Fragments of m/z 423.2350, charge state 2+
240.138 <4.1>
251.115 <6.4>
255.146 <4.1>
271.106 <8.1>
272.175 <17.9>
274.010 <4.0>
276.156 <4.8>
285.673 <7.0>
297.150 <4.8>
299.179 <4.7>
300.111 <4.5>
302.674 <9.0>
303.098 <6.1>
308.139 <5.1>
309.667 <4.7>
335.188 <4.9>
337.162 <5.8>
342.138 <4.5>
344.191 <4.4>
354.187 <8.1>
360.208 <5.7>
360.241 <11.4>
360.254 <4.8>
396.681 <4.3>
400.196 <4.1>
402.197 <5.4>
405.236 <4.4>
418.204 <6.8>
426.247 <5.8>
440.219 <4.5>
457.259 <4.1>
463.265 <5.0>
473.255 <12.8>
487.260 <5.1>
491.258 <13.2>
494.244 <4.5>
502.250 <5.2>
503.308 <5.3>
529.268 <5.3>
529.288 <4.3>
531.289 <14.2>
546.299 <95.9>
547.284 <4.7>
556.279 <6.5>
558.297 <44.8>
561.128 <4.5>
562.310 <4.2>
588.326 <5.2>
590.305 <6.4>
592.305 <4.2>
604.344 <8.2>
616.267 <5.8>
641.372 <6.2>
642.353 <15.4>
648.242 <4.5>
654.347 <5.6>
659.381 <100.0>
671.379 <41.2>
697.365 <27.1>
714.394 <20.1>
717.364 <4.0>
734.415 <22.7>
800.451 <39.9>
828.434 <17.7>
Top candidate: WLADRGK - 85%
PTMs: none
Chemical formula: C38H60N12O10
Calculated monoisotopic mass: 844.4555 Da
Precursor error: -0.1 ppm
Matched intensity: 35%
Backbone bonds with an ion: 3 of 6
Protein match: Aconitate hydratase (acnA, Q57FS8)
Species: Brucella abortus
Order not fixed by the main ion series: A3-D4, R5-K7
Fragment annotation: {"272.175": "a2", "360.241": "y3", "400.196": "ADRG internal", "457.259": "y4-18", "529.268": "y5-17", "546.299": "y5", "641.372": "y6-18", "642.353": "y6-17", "659.381": "y6"}

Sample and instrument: The sample derives from Brucella abortus. Sample details: material: cell lysate; extract: Strep-tag affinity pull-down of MpcA (MagStrep XT beads). The protease used was trypsin. Spectra from timsTOF Pro.